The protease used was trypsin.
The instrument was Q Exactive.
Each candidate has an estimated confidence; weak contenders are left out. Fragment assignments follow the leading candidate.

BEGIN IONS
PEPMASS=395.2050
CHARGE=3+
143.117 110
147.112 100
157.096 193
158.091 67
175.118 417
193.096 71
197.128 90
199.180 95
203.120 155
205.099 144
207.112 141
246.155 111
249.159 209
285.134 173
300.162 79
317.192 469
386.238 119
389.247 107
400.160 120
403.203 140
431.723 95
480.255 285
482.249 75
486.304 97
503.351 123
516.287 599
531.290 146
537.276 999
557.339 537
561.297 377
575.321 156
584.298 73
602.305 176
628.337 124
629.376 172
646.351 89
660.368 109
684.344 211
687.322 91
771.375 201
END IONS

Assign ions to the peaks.
158.09 y1-NH3
175.12 y1
246.16 y2
300.16 y3-NH3
317.19 y3
480.26 y4
482.25 b4-H2O
537.28 y5
684.34 y6
687.32 b6-NH3
771.38 y7

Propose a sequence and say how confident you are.
KFHSFGYAAR (99%)

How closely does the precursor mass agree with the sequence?
Error -0.2 ppm vs. calculated m/z 395.2051.

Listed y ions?
y1, y2, y3, y4, y5, y6 and y7.